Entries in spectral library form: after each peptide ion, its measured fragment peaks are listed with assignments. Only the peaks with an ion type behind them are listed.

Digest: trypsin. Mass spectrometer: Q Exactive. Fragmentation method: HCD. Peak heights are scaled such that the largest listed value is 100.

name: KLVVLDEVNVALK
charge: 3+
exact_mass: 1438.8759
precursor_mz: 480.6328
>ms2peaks
130.086 ... 100 y1-NH3
544.345 ... 31 y5
440.323 ... 26 b4
129.102 ... 21 y1-H2O
102.055 ... 18 immonium E
797.477 ... 16 b7
643.415 ... 16 y6
331.233 ... 15 y3
147.113 ... 15 y1
668.435 ... 12 b6
260.196 ... 11 y2
553.408 ... 9 b5
545.355 ... 9 y5 M+1
430.303 ... 8 y4
285.156 ... 8 int NVA
Est. probability: 99%

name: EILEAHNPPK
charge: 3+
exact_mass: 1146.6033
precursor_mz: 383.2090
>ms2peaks
86.097 ... 100 immonium L/I
341.218 ... 32 y3
215.139 ... 30 a2
387.698 ... 21 y7-H2O^2+
332.182 ... 18 y6^2+
110.072 ... 16 immonium H
453.245 ... 16 y8^2+
84.045 ... 14 immonium E-H2O
147.113 ... 14 y1
663.356 ... 14 y6
244.165 ... 13 y2
129.102 ... 13 y1-H2O
84.081 ... 13 immonium K-NH3
102.055 ... 12 a1
243.134 ... 12 b2
396.704 ... 10 y7^2+
455.261 ... 9 y4
296.664 ... 8 y5^2+
130.086 ... 7 y1-NH3
209.103 ... 6 int AH
792.393 ... 6 y7
323.146 ... 5 int AHN
592.321 ... 5 y5
452.185 ... 4 int EAHN
Est. probability: 99%